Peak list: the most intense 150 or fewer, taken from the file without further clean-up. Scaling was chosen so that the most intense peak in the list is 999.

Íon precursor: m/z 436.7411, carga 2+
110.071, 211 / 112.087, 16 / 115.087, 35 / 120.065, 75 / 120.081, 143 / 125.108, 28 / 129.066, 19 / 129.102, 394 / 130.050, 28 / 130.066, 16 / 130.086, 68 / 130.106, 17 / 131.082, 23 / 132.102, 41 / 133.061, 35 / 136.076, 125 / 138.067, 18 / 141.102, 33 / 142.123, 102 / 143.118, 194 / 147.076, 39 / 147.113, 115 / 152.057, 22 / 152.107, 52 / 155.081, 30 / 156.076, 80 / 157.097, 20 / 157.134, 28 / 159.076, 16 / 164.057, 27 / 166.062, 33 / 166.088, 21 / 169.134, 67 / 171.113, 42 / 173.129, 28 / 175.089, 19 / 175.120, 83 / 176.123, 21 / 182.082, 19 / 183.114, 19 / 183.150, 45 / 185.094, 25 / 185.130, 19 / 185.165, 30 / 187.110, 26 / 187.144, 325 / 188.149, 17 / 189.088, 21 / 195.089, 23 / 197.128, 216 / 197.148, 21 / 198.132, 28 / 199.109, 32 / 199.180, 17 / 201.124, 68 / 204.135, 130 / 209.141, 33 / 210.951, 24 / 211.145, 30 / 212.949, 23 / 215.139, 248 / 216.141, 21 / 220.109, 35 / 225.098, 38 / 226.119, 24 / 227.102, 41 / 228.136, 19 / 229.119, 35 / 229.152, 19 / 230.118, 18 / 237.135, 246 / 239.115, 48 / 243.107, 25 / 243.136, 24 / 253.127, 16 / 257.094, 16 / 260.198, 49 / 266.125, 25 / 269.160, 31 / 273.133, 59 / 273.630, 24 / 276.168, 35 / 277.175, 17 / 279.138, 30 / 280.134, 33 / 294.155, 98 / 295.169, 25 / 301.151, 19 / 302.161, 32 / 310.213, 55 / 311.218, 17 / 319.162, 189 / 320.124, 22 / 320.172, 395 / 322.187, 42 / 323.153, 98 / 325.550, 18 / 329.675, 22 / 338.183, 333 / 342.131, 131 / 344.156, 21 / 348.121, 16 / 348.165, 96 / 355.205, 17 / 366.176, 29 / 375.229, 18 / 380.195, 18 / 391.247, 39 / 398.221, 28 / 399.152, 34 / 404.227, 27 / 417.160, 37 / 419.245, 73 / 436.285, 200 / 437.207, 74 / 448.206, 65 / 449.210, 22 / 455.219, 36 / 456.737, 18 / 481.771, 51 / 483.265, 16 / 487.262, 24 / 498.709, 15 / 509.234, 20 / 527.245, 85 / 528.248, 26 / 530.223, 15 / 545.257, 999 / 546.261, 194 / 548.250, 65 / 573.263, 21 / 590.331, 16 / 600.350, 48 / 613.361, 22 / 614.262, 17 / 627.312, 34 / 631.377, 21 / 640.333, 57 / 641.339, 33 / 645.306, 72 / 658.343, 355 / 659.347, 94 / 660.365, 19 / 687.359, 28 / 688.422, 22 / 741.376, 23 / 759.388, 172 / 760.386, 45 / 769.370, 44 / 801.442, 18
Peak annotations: 147.113: y1 +K | 204.135: y2 +G | 319.162: y3 +D | 448.206: y4 +E | 545.257: y5 +P | 273.133: y5^2 | 658.343: y6 +L | 329.675: y6^2 | 759.388: y7 +T | 380.195: y7^2 | 215.139: b2 +LT | 129.102: y1-18 | 130.086: y1-17 | 187.110: y2-17 | 301.151: y3-18 | 527.245: y5-18 | 640.333: y6-18 | 741.376: y7-18 | 197.128: b2-18 | 310.213: b3-18 | 187.144: a2 | 342.131: internal PED | 399.152: internal PEDG | 188.149: a2 M+1 | 198.132: b2-18 M+1 | 216.141: b2 M+1 | 311.218: b3-18 M+1 | 449.210: y4 M+1 | 528.248: y5-18 M+1 | 546.261: y5 M+1 | 641.339: y6-18 M+1 | 659.347: y6 M+1 | 760.386: y7 M+1
Call: LTLPEDGK (99%)
PTMs: none; Formula: C38H65N9O14; Theoretical neutral mass: 871.4651 Da; Mass error: +2.9 ppm; Explained intensity: 44%; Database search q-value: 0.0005; Precursor neutral mass: 871.468 Da; Cleavage: one end was not made by the enzyme; Residues the ladder does not order: none

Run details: The sample is from Danio rerio. Conditions of this sample: material: gut; genotype: wild type. Protease used: trypsin. The mass spectrometer used was Orbitrap Exploris 480, with HCD as the fragmentation method.